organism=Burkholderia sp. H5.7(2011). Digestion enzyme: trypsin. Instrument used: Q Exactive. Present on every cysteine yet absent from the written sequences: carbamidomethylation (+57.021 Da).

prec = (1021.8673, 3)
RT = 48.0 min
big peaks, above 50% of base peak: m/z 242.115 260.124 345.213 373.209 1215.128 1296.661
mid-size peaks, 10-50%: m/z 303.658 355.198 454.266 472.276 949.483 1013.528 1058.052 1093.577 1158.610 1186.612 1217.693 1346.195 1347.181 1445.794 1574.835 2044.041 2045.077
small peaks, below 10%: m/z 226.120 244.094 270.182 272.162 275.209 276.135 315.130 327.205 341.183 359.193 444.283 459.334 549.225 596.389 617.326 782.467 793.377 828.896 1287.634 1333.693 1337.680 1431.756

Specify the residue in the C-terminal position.
Lysine, K.

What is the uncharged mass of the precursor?
3062.580 Da [(m/z − 1.00728) × 3].

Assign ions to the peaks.
internal-PQ	226.12
b3-H2O	242.12
internal-GGE	244.09
b3	260.12
internal-GIV	270.18
internal-TGI	272.16
y2	275.21
internal-GGEA	315.13
a4	345.21
b4-H2O	355.20
b4	373.21
a5	444.28
b5-H2O	454.27
y4	459.33
b5	472.28
y5	596.39
b6-H2O	617.33
y6	782.47
y17-H2O²⁺	1013.53
y18²⁺	1058.05
y19²⁺	1093.58
y21²⁺	1186.61
y22²⁺	1215.13
y10	1217.69
y23-H2O²⁺	1287.63
y23²⁺	1296.66
y24-NH3²⁺	1337.68
y24²⁺	1346.20
y12	1445.79
y13	1574.84

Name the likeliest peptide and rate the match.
{"TTGIVYGGEAAPQMIELDHNALWHALKK": "99%"}

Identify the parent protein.
Large ribosomal subunit protein bL25 (rplY, A0AB74CY01, Burkholderia ubonensis), residues 25 to 52.